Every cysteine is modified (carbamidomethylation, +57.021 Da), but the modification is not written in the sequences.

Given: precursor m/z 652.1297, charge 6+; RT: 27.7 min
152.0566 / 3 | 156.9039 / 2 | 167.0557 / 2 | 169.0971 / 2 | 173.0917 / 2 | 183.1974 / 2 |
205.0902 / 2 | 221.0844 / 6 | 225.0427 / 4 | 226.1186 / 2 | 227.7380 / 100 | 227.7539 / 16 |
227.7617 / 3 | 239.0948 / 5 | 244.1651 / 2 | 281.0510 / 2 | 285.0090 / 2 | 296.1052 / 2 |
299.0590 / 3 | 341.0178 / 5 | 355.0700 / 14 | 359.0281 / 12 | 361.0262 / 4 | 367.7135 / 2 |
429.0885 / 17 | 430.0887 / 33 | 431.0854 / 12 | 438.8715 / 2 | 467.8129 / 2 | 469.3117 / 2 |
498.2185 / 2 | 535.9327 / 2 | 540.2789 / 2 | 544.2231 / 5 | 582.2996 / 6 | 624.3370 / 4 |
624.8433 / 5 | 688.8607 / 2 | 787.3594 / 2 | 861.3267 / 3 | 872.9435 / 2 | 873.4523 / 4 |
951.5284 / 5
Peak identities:
173.0917 a2
244.1651 y2
469.3117 y4
544.2231 b5
582.2996 y17+++
624.3370 y12++
624.8433 y12++ M+1
688.8607 y13++
861.3267 b8
872.9435 y17++
951.5284 y9
Top hit: AEDEVMEGAQGGEDAATGDSATAPAAEEPQAPAENAPKPK
Assignment confidence: tentative

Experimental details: The digest was prepared with trypsin. Fragmentation = HCD.